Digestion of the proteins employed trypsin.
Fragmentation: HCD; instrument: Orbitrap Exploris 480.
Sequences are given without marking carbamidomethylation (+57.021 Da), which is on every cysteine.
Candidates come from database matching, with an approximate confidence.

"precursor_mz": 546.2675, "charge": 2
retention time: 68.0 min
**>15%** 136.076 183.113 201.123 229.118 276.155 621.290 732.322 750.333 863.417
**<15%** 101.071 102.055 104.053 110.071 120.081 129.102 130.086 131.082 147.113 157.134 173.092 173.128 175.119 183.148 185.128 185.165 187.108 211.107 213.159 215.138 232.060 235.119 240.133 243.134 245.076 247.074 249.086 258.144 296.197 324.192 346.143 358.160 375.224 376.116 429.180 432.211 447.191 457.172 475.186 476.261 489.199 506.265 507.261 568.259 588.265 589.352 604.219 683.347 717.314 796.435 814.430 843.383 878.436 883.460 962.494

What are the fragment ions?
147.11	y1 +K
276.16	y2 +E
375.22	y3 +V
506.27	y4 +M
621.29	y5 +D
750.33	y6 +E
863.42	y7 +I
432.21	y7++
962.49	y8 +V
229.12	b2 +EV
717.31	b6
129.10	y1-H2O
130.09	y1-NH3
258.14	y2-H2O
732.32	y6-H2O
211.11	b2-H2O
324.19	b3-H2O
568.26	b5-H2O
102.06	a1
201.12	a2
185.17	int(VI-CO)
213.16	int(VI)
215.14	int(IE-CO)
243.13	int(IE)
245.08	int(ED)
247.07	int(DM)
346.14	int(DMV)
358.16	int(IED)
376.12	int(EDM)
475.19	int(EDMV)
489.20	int(IEDM)
104.05	Imm-M

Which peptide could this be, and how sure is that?
1) EVIEDMVEK (almost certain)

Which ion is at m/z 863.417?
Peak m/z 863.417 -> y7: the last 7 residues (IEDMVEK), charge 1+.

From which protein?
Protein translocase subunit SecA (secA, Q1MB97, Rhizobium johnstonii), residues 678 to 686 (not unique: other genes encoding it, 1).

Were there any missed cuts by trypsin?
No site was missed.

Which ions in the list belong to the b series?
b2 and b6.